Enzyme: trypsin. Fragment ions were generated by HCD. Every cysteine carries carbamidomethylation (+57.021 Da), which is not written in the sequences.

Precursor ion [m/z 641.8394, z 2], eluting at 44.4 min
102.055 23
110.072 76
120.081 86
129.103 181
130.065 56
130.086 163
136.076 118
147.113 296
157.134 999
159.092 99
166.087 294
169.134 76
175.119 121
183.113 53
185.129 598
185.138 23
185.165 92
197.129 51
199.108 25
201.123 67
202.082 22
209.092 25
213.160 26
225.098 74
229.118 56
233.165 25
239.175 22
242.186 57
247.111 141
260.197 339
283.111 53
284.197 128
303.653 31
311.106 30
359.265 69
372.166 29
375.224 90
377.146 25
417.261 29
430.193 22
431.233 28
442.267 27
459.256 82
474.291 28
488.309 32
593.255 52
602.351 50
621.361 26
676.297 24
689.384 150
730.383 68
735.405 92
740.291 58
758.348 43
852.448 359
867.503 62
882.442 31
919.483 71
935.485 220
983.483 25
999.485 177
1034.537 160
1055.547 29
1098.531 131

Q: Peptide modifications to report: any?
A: Yes, the following: oxidation on M4.

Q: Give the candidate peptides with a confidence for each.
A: ALVM[+15.9949]YSNLDLK
Confidence: almost certain
Lower-ranked matches: none

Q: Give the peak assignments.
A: 129.103 -> y1-H2O, 130.086 -> y1-NH3, 136.076 -> immonium Y, 147.113 -> y1, 157.134 -> a2, 185.129 -> b2, 185.165 -> internal LV-CO, 201.123 -> internal LD-CO, 202.082 -> internal SN, 213.160 -> internal LV, 229.118 -> internal LD, 242.186 -> y2-H2O, 247.111 -> internal VM[+15.9949], 260.197 -> y2, 283.111 -> internal M[+15.9949]Y-CO, 284.197 -> b3, 311.106 -> internal M[+15.9949]Y, 375.224 -> y3, 430.193 -> internal SNLD, 431.233 -> b4, 488.309 -> y4, 602.351 -> y5, 689.384 -> y6, 852.448 -> y7, 935.485 -> y8-CH4SO, 999.485 -> y8
Probably co-isolated: ALDTM[+15.9949]NFDVIK [z=2] - 359.265 -> y3, 474.291 -> y4, 621.361 -> y5, 735.405 -> y6, 882.442 -> y7, 983.483 -> y8